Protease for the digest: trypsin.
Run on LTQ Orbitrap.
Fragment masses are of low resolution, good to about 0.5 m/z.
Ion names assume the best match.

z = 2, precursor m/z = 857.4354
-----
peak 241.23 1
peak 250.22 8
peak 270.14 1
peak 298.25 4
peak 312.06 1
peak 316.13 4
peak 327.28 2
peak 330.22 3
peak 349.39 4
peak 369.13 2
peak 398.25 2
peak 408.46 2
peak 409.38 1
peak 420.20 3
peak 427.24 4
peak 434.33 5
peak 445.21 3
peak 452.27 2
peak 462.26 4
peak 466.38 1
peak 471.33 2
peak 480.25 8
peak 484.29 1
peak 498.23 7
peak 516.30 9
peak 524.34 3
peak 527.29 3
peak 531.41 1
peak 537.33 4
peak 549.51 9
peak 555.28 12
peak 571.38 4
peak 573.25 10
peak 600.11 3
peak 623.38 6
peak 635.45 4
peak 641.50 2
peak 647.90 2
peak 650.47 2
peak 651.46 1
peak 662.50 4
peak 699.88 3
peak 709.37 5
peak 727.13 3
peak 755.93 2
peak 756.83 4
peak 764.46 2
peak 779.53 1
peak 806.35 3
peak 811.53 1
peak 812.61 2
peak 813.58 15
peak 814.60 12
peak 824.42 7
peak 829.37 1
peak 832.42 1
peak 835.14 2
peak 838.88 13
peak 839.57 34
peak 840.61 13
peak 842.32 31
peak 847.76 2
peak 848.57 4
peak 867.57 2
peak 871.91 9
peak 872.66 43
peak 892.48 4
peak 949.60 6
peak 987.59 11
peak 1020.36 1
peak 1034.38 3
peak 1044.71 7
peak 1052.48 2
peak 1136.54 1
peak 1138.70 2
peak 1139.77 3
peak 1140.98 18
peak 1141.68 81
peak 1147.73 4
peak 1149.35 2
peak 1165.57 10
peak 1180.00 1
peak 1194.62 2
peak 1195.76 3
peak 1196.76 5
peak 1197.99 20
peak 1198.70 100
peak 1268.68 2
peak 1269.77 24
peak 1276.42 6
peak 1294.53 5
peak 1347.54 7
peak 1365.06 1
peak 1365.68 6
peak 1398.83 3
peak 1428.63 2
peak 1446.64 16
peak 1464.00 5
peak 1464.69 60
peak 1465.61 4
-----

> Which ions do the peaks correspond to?
250.22 (y2 +PK[Label:13C(6)]), 349.39 (y3 +V), 420.20 (y4 +A), 549.51 (y5 +E), 662.50 (y6 +L), 872.66 (y8 +PL), 987.59 (y9 +D), 1044.71 (y10 +G), 1141.68 (y11 +P), 571.38 (y11++), 1198.70 (y12 +G), 1269.77 (y13 +A), 635.45 (y13++), 1398.83 (y14 +E), 699.88 (y14++), 316.13 (b3 +EGE), 445.21 (b4 +E), 516.30 (b5 +A), 573.25 (b6 +G), 842.32 (b9 +PGD), 1052.48 (b11 +PL), 1165.57 (b12 +L), 1294.53 (b13 +E), 1365.68 (b14 +A), 1464.69 (b15 +V), 298.25 (b3-H2O), 427.24 (b4-H2O), 498.23 (b5-H2O), 555.28 (b6-H2O), 709.37 (b8-H2O), 824.42 (b9-H2O), 1034.38 (b11-H2O), 1347.54 (b14-H2O), 1446.64 (b15-H2O), 848.57 (prec-H2O++), 1465.61 (b15 iso1)

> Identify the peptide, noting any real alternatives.
EGEEAGPGDPLLEAVPK[Label:13C(6)]
Probability: 0.99

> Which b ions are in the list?
b3, b4, b5, b6, b9, b11, b12, b13, b14 and b15.

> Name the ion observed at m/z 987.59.
The ion y9 gives the peak at m/z 987.59; it corresponds to the last 9 residues (DPLLEAVPK), charge 1+.

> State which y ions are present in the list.
y2, y3, y4, y5, y6, y8, y9, y10, y11, y12, y13 and y14.